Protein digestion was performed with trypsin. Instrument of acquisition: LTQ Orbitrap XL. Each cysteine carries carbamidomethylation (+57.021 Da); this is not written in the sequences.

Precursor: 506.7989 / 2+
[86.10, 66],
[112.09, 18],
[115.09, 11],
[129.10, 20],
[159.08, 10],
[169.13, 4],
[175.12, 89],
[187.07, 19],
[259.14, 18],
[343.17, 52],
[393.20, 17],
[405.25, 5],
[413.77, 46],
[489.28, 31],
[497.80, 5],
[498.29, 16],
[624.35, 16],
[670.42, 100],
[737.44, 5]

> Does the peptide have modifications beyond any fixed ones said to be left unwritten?
No modification to report.

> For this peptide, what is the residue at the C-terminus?
R (arginine).

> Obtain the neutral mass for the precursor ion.
From (m/z − 1.00728) × 2 we get 1011.583 Da.

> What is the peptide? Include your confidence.
- GERPALLTR [near certain, 99%]

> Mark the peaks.
86.10 = immonium L/I, 112.09 = immonium R-NH3, 159.08 = a2, 175.12 = y1, 187.07 = b2, 259.14 = y2-NH3, 343.17 = b3, 405.25 = y7-NH3 2+, 413.77 = y7 2+, 497.80 = p-H2O 2+, 498.29 = p-NH3 2+, 624.35 = b6, 670.42 = y6, 737.44 = b7